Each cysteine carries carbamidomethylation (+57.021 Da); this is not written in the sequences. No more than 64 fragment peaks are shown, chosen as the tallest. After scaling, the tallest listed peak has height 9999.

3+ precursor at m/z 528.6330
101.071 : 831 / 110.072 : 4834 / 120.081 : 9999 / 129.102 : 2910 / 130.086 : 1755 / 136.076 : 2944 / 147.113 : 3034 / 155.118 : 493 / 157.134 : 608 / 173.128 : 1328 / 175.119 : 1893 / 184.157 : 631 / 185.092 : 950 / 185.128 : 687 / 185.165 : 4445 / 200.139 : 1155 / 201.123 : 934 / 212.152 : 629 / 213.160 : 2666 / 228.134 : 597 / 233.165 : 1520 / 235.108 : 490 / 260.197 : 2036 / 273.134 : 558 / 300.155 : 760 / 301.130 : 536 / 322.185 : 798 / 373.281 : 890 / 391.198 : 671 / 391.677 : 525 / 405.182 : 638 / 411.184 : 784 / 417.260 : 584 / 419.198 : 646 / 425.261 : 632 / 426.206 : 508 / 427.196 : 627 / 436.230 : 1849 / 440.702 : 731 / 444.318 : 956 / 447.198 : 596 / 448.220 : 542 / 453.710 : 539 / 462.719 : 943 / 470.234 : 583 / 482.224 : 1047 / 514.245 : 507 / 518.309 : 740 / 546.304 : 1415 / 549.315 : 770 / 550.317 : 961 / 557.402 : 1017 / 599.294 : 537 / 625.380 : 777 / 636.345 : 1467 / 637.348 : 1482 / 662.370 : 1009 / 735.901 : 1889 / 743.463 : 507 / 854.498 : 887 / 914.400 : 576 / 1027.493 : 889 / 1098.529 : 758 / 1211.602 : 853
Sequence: LFREPSQ(-17.03)ADIALLK
Probability: 0.70
Next best: anything else (0.30)
Fragment matches: imm. F 120.081; y1-H2O 129.102; y1-NH3 130.086; y1 147.113; a2 233.165; y2 260.197; internal ADI 300.155; b5 2+ 322.185; y3 373.281; internal Q(-17.03)ADI 411.184; b3 417.260; y4 444.318; b8-NH3 2+ 448.220; internal REPS 470.234; b9 2+ 514.245; a4 518.309; b4 546.304; y5 557.402; y12 2+ 662.370; y13 2+ 735.901; y7 743.463; y8 854.498; b9 1027.493; b11 1211.602

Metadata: Enzyme used for proteolysis: trypsin. Which instrument? Q Exactive HF-X.